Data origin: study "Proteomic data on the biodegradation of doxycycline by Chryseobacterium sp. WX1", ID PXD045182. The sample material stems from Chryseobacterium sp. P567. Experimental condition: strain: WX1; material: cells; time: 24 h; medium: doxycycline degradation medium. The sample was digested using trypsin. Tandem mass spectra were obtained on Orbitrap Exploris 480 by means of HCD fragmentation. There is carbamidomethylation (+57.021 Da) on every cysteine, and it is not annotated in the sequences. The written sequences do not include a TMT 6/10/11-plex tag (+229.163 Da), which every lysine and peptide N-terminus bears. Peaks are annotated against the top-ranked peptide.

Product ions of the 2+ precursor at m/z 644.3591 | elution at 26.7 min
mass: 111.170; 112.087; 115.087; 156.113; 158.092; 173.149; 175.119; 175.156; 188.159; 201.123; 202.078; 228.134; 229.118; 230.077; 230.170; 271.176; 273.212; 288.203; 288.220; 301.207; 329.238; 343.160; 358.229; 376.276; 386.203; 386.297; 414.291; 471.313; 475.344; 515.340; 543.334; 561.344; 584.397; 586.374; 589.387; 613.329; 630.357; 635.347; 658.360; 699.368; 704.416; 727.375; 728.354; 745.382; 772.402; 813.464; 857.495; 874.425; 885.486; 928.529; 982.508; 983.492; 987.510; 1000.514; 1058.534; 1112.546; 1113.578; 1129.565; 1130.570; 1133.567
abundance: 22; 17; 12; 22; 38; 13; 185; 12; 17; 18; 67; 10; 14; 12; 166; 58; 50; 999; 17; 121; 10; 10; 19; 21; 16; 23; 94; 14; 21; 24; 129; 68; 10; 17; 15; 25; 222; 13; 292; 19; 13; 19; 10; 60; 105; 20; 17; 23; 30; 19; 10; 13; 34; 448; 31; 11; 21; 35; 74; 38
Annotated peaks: 175.119 y1 +R, 288.203 y2 +I, 630.357 y5 +NLD, 745.382 y6 +N[+0.9840], 874.425 y7 +E, 987.510 y8 +L, 301.207 b1 +A, 414.291 b2 +L, 543.334 b3 +E, 658.360 b4 +N[+0.9840], 772.402 b5 +N, 885.486 b6 +L, 1000.514 b7 +D, 158.092 y1-NH3, 271.176 y2-NH3, 386.203 y3-NH3, 613.329 y5-NH3, 727.375 y6-H2O, 728.354 y6-NH3, 982.508 b7-H2O, 983.492 b7-NH3, 273.212 a1, 386.297 a2, 515.340 a3, 857.495 a6, 635.347 parent-H2O^2+, 201.123 internal LD-CO, 228.134 internal NL, 229.118 internal LD, 230.077 internal N[+0.9840]N, 343.160 internal N[+0.9840]NL, 112.087 immonium R-NH3, 230.170 intact tag
Best hit: ALEN[+0.9840]NLDIR, confident
Monoisotopic mass: 1286.7033 Da
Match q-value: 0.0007
Measured neutral mass: 1286.704 Da